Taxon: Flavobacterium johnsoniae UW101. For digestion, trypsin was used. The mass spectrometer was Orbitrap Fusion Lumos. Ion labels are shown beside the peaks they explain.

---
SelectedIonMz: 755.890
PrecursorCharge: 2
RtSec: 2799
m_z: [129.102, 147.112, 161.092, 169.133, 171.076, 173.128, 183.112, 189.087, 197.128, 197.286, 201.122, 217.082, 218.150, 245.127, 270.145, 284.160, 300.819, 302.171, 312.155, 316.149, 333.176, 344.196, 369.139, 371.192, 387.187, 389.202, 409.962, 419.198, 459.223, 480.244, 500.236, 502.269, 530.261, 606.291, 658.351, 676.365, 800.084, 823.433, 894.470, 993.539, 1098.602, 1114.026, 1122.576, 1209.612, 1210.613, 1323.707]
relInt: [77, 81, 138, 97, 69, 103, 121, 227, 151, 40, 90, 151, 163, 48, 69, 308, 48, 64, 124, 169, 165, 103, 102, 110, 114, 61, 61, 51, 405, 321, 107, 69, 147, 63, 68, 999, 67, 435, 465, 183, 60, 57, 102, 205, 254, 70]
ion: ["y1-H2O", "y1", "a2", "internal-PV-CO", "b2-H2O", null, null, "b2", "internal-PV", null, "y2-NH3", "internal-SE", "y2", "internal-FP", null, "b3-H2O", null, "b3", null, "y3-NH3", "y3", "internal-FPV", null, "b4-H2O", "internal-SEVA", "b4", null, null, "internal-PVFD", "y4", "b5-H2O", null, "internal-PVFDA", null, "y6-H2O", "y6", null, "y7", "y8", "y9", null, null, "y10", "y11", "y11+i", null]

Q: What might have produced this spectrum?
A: TSISEVAFPVFDAK, 0.99

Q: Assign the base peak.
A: That peak, m/z 676.365, is y6: the last 6 residues (PVFDAK), charge 1+.

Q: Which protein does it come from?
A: Leucine--tRNA ligase (leuS, A5FMG2), residues 875 to 888.